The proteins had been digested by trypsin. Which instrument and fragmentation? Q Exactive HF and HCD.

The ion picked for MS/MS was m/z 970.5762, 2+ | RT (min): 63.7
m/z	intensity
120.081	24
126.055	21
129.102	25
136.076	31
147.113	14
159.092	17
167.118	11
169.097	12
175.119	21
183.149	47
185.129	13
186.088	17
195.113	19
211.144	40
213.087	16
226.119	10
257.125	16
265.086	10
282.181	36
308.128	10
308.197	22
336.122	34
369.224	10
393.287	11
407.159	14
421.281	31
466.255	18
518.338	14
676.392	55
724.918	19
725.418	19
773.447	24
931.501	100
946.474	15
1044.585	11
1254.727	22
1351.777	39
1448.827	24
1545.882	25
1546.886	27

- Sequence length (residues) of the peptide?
  A total of 18 residues.

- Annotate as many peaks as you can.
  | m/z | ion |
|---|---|
| 175.119 | y1 |
| 931.501 | y8 |
| 1044.585 | y9 |
| 1254.727 | y11 |
| 1351.777 | y12 |
| 676.392 | y12(2+) |
| 1448.827 | y13 |
| 724.918 | y13(2+) |
| 1545.882 | y14 |
| 773.447 | y14(2+) |
| 185.129 | b2 |
| 282.181 | b3 |
| 167.118 | b2-H2O |
| 169.097 | int. AP |
| 183.149 | int. PL-CO |
| 195.113 | int. PP |
| 211.144 | int. PL |
| 308.197 | int. PLP |
| 421.281 | int. PPLL |
| 518.338 | int. PPPLL |
| 136.076 | imm. Y |
| 725.418 | y13(2+) isotope |
| 1546.886 | y14 isotope |

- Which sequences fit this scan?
  IAPLPPPPLLPPLATNYR
Conf.: 0.99